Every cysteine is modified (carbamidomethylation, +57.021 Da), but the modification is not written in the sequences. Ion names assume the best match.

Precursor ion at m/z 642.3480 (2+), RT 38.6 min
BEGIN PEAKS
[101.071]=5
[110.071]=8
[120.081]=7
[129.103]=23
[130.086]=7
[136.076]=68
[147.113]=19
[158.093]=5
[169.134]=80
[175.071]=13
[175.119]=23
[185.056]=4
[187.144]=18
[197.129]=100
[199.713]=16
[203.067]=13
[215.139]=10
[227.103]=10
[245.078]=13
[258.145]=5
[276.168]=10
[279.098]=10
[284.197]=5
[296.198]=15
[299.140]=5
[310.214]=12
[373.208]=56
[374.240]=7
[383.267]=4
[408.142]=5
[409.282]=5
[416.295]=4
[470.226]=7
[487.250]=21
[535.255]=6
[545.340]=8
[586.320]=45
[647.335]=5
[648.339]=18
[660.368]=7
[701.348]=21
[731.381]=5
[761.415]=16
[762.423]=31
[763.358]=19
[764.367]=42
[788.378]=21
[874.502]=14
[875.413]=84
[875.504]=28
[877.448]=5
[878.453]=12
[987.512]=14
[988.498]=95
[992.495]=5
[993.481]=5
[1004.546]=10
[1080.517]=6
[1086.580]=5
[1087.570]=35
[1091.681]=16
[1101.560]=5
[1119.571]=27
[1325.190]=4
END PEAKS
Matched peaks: {"y1-H2O": 129.103, "y1-NH3": 130.086, "y1": 147.113, "a2": 169.134, "int. SS": 175.071, "int. SN(deam)-H2O": 185.056, "b2": 197.129, "int. SN(deam)": 203.067, "int. PE": 227.103, "y2-H2O": 258.145, "b3": 296.198, "int. PVI": 310.214, "y3": 373.208, "b4": 409.282, "y4-NH3": 470.226, "y4": 487.250, "y5": 586.320, "y6": 701.348, "y7": 788.378, "y8": 875.413, "y9": 988.498, "y10": 1087.570, "b11-H2O": 1119.571}
Shortlist:
- VPVISSN(deam)VNPEK (prob. 99%)
Modified residues: deamidation on N7
Calculated mass: 1282.6769 Da
Error: +3.6 ppm
Matched intensity: 58%
Bond coverage: 9 of 11
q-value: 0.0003

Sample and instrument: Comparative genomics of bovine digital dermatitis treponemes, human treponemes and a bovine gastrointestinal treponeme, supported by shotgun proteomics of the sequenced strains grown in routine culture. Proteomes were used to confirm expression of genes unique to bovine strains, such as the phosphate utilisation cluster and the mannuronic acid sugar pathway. Conditions of this sample: organism: Treponema phagedenis; material: cell pellet. Protease: trypsin. The data come from Q Exactive.